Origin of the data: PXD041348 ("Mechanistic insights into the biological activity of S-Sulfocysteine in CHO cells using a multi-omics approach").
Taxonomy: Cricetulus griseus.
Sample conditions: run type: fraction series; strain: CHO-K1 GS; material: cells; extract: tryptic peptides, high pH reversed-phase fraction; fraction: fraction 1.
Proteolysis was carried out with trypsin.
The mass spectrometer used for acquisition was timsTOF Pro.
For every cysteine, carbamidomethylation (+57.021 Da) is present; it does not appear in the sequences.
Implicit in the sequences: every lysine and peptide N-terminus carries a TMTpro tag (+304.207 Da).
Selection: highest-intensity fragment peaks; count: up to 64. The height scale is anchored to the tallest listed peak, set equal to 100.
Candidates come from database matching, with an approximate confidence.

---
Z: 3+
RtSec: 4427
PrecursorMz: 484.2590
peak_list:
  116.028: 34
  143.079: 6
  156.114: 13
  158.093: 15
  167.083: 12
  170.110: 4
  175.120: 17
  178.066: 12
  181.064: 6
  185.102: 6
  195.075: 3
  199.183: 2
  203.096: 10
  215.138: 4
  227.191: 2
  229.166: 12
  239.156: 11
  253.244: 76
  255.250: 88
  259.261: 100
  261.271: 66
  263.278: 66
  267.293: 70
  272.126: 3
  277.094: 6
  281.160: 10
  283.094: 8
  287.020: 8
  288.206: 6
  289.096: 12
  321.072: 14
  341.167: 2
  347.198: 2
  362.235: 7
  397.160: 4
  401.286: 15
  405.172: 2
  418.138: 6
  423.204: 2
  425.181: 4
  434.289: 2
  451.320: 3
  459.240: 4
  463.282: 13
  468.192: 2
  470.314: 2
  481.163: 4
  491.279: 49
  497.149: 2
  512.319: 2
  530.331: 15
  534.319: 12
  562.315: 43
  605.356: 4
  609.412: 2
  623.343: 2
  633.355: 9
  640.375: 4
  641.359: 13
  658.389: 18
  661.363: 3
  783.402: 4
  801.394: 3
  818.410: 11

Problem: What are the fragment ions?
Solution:
y1-NH3 158.093
y1 175.120
EAA internal 272.126
y2 288.206
b1 362.235
y3 401.286
CQE internal 418.138
a2 463.282
b2 491.279
y4-H2O 512.319
y4 530.331
a3 534.319
b3 562.315
a4 605.356
b4 633.355
y5-H2O 640.375
y5-NH3 641.359
y5 658.389
y6-NH3 801.394
y6 818.410

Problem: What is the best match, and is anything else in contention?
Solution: GEAACQELLR
Posterior probability: 99%

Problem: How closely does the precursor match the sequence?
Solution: The deviation from the calculated m/z of 484.2596 is -1.3 ppm.